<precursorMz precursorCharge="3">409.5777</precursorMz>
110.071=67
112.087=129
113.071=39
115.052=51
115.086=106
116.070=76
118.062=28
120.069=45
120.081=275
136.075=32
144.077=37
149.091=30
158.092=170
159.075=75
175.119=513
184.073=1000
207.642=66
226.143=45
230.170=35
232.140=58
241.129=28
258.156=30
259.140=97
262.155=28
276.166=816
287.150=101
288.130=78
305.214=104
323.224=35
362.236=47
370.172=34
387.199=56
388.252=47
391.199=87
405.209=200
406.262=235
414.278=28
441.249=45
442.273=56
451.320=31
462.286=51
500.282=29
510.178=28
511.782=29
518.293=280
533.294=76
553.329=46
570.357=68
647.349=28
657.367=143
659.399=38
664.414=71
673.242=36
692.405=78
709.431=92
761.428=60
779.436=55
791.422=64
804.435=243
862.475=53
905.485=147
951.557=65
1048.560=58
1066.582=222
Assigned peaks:
- y1, 175.119
- y2, 276.166
- y3, 405.209
- y4, 518.293
- b1, 406.262
- b2, 553.329
- b3, 709.431
- b5, 951.557
- y1-NH3, 158.092
- y2-H2O, 258.156
- y2-NH3, 259.140
- y3-H2O, 387.199
- y4-H2O, 500.282
- y5-NH3, 657.367
- y6-NH3, 804.435
- b3-NH3, 692.405
- immonium R-NH3, 112.087
- immonium F, 120.081
- intact tag, 305.214
Match: [+304.2071]-TFRIETR, probability 95%
Chemical formula: C48[13C]7H92N14[15N]2O15
Precursor error: +0.7 ppm
Intensity explained: 51%
Backbone bonds with an ion: 6 of 6
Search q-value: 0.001
Observed mass: 1225.711 Da
Order not fixed by the main ion series: none

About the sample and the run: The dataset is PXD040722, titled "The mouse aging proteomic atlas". This one is from Mus musculus. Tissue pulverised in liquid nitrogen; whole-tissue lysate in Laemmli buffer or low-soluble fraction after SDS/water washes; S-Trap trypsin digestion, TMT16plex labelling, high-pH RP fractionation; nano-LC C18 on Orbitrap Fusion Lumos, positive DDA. Experimental condition: strain: C57BL/6J; genotype: wild type; mixed in run: ages 6, 15, 24 and 30 months. Protease used: trypsin. MS/MS acquired on Orbitrap Fusion Lumos.